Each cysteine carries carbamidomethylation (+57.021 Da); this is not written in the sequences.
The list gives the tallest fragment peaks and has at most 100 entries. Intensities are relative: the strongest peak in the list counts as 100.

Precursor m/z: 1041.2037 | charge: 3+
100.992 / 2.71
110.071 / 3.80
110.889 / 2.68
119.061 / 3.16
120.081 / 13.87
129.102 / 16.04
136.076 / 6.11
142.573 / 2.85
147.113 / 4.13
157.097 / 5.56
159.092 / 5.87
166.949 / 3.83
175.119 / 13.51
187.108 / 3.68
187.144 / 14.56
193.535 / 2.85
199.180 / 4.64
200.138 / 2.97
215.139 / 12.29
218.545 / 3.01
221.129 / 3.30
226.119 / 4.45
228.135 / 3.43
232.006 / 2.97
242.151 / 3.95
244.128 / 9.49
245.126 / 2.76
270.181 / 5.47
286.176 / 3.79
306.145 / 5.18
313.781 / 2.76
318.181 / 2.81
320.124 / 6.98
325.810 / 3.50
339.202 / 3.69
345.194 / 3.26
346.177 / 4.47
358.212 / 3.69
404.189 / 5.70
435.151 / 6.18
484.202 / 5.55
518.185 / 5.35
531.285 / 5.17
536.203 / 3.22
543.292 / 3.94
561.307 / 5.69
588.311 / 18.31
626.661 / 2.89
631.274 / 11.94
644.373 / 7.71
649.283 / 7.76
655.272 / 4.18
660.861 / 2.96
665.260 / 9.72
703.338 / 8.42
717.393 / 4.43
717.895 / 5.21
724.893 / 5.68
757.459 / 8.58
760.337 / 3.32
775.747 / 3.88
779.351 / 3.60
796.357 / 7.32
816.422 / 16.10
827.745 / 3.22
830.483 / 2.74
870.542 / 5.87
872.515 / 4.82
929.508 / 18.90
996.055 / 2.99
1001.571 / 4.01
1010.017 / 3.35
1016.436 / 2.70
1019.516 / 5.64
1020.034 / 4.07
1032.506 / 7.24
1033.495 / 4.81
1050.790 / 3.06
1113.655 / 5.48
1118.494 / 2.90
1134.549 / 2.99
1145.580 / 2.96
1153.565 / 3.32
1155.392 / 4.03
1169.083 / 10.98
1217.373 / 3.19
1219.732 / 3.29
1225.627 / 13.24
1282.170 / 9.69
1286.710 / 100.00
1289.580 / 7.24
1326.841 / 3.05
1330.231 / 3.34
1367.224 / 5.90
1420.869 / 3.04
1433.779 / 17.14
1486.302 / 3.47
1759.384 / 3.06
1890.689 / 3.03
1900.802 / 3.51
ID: [+42.0106]-SMFKTFKKTLDDGFFPFIILDAINDR, strong
Elemental formula: C147H221N33O40S; Precursor error: -3.3 ppm; Intensity explained: 36%; Species: Homo sapiens; Neutral mass: 3120.589 Da
Ion assignments:
| m/z | ion |
|---|---|
| 120.08 | imm(F) |
| 175.12 | y1 |
| 320.12 | int(DGF) |
| 358.21 | int(PFI) |
| 404.19 | y3 |
| 435.15 | int(DDGF) |
| 588.31 | y5 |
| 703.34 | y6 |
| 717.39 | y12++ |
| 717.90 | y12++ iso1 |
| 816.42 | y7 |
| 929.51 | y8 |
| 1286.71 | y11 |
| 1433.78 | y12 |

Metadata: Species sampled: Homo sapiens. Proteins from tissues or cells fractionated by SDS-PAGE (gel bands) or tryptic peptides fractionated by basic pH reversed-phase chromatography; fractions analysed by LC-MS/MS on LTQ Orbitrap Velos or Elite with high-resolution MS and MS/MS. Recorded for this sample: clinical group: histologically normal; time: fetal; material: ovary; extract: basic reversed-phase peptide fractionation; method: basic reversed-phase fractionation, LTQ Orbitrap Velos; fraction: 02. The method of fragmentation was HCD.